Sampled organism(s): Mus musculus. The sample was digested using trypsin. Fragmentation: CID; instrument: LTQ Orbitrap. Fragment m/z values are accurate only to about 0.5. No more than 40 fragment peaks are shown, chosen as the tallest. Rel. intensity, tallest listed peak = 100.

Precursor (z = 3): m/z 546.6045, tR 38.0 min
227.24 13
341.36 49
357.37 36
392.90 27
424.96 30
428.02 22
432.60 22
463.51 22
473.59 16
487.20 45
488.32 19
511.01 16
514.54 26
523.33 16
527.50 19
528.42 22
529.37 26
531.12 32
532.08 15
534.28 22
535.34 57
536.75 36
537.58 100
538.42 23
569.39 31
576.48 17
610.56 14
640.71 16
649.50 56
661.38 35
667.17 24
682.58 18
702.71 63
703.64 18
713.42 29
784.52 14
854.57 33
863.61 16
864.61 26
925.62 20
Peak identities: 341.36 [y3 +PPK] | 569.39 [y5 +NN] | 682.58 [y6 +L] | 854.57 [y8 +GD] | 428.02 [y8 2+] | 925.62 [y9 +A] | 463.51 [y9 2+] | 576.48 [y11 2+ +PE] | 487.20 [b4] | 713.42 [b6 +PE] | 784.52 [b7 +A] | 392.90 [b7 2+] | 535.34 [b10 2+ +GDL] | 649.50 [b12 2+ +NN] | 227.24 [y2-NH3] | 640.71 [y12 2+ or b12-H2O 2+] | 488.32 [b4 iso1]
Best hit: C(cam)VVQPEAGDLNNPPK
Confidence: 99%
Theoretical neutral mass: 1636.7879 Da
Matched intensity: 43%
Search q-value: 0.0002
Protein's organism: Mus musculus
Measured neutral mass: 1636.792 Da